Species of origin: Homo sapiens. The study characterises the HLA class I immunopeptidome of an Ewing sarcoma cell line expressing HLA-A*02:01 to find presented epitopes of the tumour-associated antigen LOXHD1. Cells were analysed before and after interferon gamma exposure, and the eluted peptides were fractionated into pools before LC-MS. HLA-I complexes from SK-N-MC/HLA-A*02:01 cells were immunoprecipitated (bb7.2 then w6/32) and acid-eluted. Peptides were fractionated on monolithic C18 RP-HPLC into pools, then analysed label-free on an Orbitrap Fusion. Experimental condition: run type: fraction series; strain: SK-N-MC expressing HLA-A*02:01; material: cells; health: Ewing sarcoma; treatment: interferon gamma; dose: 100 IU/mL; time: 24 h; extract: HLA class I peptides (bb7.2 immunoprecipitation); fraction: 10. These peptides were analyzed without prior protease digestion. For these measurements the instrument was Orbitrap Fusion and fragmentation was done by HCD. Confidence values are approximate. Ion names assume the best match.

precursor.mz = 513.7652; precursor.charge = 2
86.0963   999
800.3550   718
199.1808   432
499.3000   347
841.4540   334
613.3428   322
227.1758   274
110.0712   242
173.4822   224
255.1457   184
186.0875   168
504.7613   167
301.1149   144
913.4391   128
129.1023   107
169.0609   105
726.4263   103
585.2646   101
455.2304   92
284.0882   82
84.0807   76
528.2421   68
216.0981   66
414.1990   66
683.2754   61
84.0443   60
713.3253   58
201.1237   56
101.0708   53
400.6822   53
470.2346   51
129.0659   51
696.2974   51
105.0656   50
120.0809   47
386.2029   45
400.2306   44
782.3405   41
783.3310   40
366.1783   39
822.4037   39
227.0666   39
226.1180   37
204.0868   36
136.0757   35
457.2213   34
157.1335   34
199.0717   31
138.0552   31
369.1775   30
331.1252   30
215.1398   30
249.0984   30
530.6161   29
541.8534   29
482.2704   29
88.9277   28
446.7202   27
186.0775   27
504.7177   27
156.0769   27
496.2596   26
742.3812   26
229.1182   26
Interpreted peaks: 255.1457 y2 +HV, 470.2346 y4 +SQ, 585.2646 y5 +D, 713.3253 y6 +Q, 800.3550 y7 +S, 400.6822 y7++, 913.4391 y8 +L, 457.2213 y8++, 227.1758 b2 +IL, 455.2304 b8++, 366.1783 y3-NH3, 696.2974 y6-NH3, 782.3405 y7-H2O, 783.3310 y7-NH3, 199.1808 a2, 504.7613 prec-H2O++, 201.1237 LS internal, 216.0981 SQ internal, 331.1252 SQD internal, 84.0443 immonium Q-NH3, 86.0963 immonium L/I, 101.0708 immonium Q, 110.0712 immonium H
Proposed peptide: ILSQDSQHV, almost certain, 99%
Modified residues: none
Calculated mass: 1025.5142 Da
Share of listed intensity explained: 56%
Cleavages seen: 7 of 8
Protein match: Centrosomal protein of 162 kDa (CEP162, Q5TB80)
Protein's organism: Homo sapiens
Neutral mass: 1025.516 Da